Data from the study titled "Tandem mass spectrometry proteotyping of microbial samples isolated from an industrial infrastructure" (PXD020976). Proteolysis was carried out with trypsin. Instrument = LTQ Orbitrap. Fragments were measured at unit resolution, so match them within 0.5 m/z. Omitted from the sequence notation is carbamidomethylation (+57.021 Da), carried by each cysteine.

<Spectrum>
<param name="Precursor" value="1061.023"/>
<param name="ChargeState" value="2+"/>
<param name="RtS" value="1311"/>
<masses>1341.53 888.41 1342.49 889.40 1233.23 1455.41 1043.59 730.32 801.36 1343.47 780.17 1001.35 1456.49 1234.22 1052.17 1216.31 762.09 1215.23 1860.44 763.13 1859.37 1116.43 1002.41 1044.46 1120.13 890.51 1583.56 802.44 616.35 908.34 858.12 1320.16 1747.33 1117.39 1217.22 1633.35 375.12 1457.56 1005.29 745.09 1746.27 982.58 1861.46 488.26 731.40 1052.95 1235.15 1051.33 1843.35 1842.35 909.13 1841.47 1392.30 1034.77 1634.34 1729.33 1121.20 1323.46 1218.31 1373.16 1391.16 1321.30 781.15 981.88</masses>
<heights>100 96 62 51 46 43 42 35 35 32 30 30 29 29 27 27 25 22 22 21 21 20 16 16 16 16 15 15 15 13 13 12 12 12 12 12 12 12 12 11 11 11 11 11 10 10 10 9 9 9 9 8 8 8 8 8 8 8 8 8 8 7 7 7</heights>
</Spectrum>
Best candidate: ASFTMQNPQDLSANQLLSR
How sure: confident, 99%
Other possibilities: none close
Modified residues: none; Chemical formula: C89H145N27O31S; Theoretical neutral mass: 2120.0321 Da; Matched intensity: 70%; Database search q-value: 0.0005; Precursor neutral mass: 2120.031 Da; Residues the ladder does not order: A1-S2, P8-Q9, L17-R19
Ions assigned:
y3 375.12
y4 488.26
y5 616.35
y6 730.32
y6 isotope 731.40
b7-H2O 762.09
b7 780.17
b7 isotope 781.15
y7 801.36
y7 isotope 802.44
y15(2+) 858.12
y8 888.41
y8 isotope 889.40
y16(2+) 908.34
y17(2+) 981.88
y9 1001.35
y9 isotope 1002.41
b9 1005.29
prec-H2O(2+) 1052.17
y10 1116.43
y10 isotope 1117.39
b10 1120.13
b10 isotope 1121.20
b11-NH3 1216.31
b11-NH3 isotope 1217.22
b11 1233.23
b11 isotope 1234.22
y12-H2O 1323.46
y12 1341.53
y12 isotope 1342.49
y13 1455.41
y13 isotope 1456.49
y14 1583.56
b15 1633.35
b15 isotope 1634.34